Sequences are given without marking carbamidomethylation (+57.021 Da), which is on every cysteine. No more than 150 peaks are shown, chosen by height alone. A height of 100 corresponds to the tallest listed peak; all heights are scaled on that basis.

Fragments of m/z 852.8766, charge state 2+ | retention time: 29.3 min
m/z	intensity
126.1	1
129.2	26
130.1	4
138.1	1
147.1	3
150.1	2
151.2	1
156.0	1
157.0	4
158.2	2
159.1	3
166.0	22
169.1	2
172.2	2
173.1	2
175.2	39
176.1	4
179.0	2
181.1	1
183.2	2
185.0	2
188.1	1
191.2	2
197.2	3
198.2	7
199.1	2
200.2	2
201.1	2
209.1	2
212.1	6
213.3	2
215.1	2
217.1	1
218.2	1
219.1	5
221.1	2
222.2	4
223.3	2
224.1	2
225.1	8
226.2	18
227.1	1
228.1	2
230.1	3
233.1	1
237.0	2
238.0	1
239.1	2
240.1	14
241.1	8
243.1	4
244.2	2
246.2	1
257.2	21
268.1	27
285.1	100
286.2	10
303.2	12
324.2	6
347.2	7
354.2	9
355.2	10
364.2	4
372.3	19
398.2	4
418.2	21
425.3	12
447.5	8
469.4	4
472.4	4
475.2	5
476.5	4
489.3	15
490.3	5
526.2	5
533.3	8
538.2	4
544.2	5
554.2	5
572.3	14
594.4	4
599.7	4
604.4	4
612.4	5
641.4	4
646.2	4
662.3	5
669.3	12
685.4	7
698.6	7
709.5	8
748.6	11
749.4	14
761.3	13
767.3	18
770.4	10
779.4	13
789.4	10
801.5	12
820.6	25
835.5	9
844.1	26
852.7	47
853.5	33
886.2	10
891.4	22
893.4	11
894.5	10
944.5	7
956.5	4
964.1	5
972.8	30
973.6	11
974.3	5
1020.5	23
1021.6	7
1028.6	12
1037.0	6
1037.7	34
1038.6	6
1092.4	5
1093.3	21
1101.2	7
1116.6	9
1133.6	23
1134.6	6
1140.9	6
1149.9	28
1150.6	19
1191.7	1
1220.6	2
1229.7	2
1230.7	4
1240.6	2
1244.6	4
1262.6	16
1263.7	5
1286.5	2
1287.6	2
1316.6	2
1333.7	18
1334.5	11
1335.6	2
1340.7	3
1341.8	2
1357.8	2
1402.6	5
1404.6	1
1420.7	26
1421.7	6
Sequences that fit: {"FHSAELEAASEDNER": "confident, 99%"}
Modified residues: none | Precursor error: -0.0 ppm | Explained intensity: 37% | Cleavages seen: 12 of 14 | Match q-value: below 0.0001 | Measured neutral mass: 1703.739 Da
Marked peaks: y1 at 175.2; a2 at 257.2; b2 at 285.1; b3-H2O at 354.2; b3 at 372.3; y3 at 418.2; b4-H2O at 425.3; y4 at 533.3; b5-H2O at 554.2; b5 at 572.3; y5 at 662.3; b6 at 685.4; y6 at 749.4; y14^2+ at 779.4; precursor-H2O^2+ at 844.1; y8 at 891.4; b9 at 956.5; y9 at 1020.5; y9 isotope at 1021.6; y10-NH3 at 1116.6; y10 at 1133.6; y10 isotope at 1134.6; y11-H2O at 1244.6; y11 at 1262.6; y11 isotope at 1263.7; b12 at 1287.6; y12 at 1333.7; y12 isotope at 1334.5; y13-H2O at 1402.6; y13 at 1420.7; y13 isotope at 1421.7

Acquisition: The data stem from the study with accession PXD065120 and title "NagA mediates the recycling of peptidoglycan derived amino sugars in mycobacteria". Sampled organism(s): Mycolicibacterium smegmatis. Sample details: material: whole cells; medium: Middlebrook 7H9; time: mid-exponential phase (OD600 0.8); genotype: wild type. The proteins underwent trypsin digestion. Mass spectrometer: Orbitrap Fusion. Low-resolution MS/MS; allow 0.5 m/z on fragment masses.